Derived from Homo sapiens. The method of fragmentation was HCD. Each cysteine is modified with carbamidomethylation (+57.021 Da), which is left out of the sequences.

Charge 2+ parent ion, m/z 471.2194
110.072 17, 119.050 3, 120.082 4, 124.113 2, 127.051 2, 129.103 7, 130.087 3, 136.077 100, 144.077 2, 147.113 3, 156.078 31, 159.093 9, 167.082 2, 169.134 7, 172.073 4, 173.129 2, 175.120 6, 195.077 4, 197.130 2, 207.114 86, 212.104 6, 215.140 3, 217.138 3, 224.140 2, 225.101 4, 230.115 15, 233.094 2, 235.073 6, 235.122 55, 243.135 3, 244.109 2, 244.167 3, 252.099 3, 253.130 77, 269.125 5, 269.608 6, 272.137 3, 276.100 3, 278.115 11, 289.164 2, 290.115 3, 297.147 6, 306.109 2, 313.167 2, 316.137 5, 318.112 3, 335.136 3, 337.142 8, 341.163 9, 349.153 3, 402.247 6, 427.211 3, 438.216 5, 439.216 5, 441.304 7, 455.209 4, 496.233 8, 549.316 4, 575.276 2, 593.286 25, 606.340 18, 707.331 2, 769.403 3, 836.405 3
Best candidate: AYNPGWPH
Estimated confidence: 99%
Elemental formula: C45H56N12O11
Theoretical neutral mass: 940.4192 Da
Matched intensity: 71%
Protein match: Polyunsaturated fatty acid lipoxygenase ALOX15B (ALOX15B, O15296)
Position in protein: 153-160
Measured neutral mass: 940.424 Da
Order not shown by the fragments: A1-Y2
Interpreted peaks:
110.072 17 (imm. H), 119.050 3 (?), 120.082 4 (?), 124.113 2 (?), 127.051 2 (?), 129.103 7 (?), 130.087 3 (?), 136.077 100 (imm. Y), 144.077 2 (?), 147.113 3 (?), 156.078 31 (y1), 159.093 9 (imm. W), 167.082 2 (?), 169.134 7 (?), 172.073 4 (?), 173.129 2 (?), 175.120 6 (?), 195.077 4 (?), 197.130 2 (?), 207.114 86 (a2), 212.104 6 (internal NP), 215.140 3 (?), 217.138 3 (?), 224.140 2 (?), 225.101 4 (?), 230.115 15 (?), 233.094 2 (?), 235.073 6 (?), 235.122 55 (y2-H2O), 243.135 3 (?), 244.109 2 (internal GW), 244.167 3 (?), 252.099 3 (?), 253.130 77 (y2), 269.125 5 (internal NPG), 269.608 6 (?), 272.137 3 (?), 276.100 3 (?), 278.115 11 (internal YN), 289.164 2 (?), 290.115 3 (?), 297.147 6 (y5++), 306.109 2 (?), 313.167 2 (?), 316.137 5 (?), 318.112 3 (?), 335.136 3 (?), 337.142 8 (?), 341.163 9 (internal PGW), 349.153 3 (b3), 402.247 6 (?), 427.211 3 (?), 438.216 5 (internal PGWP), 439.216 5 (y3), 441.304 7 (?), 455.209 4 (internal NPGW), 496.233 8 (y4), 549.316 4 (?), 575.276 2 (?), 593.286 25 (y5), 606.340 18 (?), 707.331 2 (y6), 769.403 3 (?), 836.405 3 (?)